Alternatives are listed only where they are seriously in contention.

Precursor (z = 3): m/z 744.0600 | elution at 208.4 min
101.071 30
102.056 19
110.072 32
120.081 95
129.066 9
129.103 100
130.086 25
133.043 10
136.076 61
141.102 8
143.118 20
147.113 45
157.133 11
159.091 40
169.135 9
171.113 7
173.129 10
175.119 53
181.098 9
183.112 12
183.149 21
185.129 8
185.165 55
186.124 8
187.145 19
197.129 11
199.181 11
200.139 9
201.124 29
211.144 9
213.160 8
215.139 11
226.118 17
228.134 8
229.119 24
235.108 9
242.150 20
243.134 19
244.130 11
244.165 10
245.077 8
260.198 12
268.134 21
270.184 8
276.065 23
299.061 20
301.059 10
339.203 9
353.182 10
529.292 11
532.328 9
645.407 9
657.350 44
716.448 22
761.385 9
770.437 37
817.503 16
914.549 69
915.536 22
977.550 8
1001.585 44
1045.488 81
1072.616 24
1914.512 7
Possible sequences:
#1 RIC[Carbamidomethyl]VQLC[Carbamidomethyl]DLASPTALLIMR, 0.90
PTMs: carbamidomethylation on C3 and carbamidomethylation on C7; Precursor mass error: -9.6 ppm; Protein: Protein virilizer homolog (VIRMA, Q69YN4); Species: Homo sapiens; Measured neutral mass: 2229.158 Da
Explained peaks:
* 101.07 = immonium Q
* 133.04 = immonium C(cam)
* 175.12 = y1
* 529.29 = b4
* 532.33 = y4
* 645.41 = y5
* 657.35 = b5
* 716.45 = y6
* 770.44 = b6
* 817.50 = y7
* 914.55 = y8
* 1001.59 = y9
* 1045.49 = b8
* 1072.62 = y10

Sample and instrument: Species sampled: Homo sapiens. Sample details: strain: HUVEC (primary human umbilical vein endothelial cells); material: endothelial cells; treatment: interleukin 1-beta; extract: nuclear protein fraction; method: label-free DDA, Q Exactive. For digestion, trypsin was used. Fragmentation mode: HCD.